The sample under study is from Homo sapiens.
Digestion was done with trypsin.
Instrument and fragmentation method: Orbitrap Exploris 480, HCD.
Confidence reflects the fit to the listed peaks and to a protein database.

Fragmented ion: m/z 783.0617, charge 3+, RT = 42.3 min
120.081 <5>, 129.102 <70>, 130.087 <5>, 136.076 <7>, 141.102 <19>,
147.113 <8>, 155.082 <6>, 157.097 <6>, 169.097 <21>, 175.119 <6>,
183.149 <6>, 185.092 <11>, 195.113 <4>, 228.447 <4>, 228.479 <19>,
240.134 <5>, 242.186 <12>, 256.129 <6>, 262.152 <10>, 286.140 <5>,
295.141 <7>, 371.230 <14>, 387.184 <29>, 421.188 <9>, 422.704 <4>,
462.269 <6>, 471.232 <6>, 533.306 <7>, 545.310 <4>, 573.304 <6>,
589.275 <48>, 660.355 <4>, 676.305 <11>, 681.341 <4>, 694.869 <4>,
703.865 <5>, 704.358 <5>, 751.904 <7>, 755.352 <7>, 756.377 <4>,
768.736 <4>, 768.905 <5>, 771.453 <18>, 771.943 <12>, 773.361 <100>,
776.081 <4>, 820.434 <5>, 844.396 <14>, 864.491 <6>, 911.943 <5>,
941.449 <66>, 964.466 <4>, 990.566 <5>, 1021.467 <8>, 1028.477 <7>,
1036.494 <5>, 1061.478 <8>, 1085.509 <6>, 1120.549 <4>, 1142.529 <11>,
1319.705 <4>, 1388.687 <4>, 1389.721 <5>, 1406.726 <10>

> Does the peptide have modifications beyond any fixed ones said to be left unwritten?
None.

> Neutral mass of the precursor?
First m/z − 1.00728, then × 3: 2346.163 Da.

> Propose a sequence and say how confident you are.
LKEPGPPLASSQGGSPAPSPAGCGGK - firm, 99%

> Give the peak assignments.
129.102 y1-H2O, 130.087 y1-NH3, 141.102 internal-PA-CO, 147.113 y1, 155.082 internal-PG, 157.097 internal-SP-CO, 169.097 internal-PA, 185.092 internal-SP, 195.113 internal-PP, 242.186 b2, 256.129 internal-SPA, 295.141 y7²⁺, 371.230 b3, 387.184 y9²⁺, 421.188 y5, 422.704 y10²⁺, 462.269 internal-PGPPL, 471.232 y11²⁺, 533.306 internal-PGPPLA, 589.275 y7, 660.355 b14²⁺, 676.305 y8, 694.869 b15-H2O²⁺, 703.865 b15²⁺, 755.352 y9-H2O, 773.361 y9, 844.396 y10, 911.943 y21²⁺, 941.449 y11, 990.566 b10, 1028.477 y12, 1085.509 y13, 1142.529 y14, 1319.705 b14, 1389.721 b15-NH3, 1406.726 b15

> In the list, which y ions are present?
y1, y5, y7, y8, y9, y10, y11, y12, y13, y14 and y21.

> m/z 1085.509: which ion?
At m/z 1085.509: y13, corresponding to the last 13 residues (GSPAPSPAGCGGK), charge 1+.

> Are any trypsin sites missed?
It contains 1, located after K2.

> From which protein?
Male-specific lethal 1 homolog (MSL1, Q68DK7), residues 52 to 77.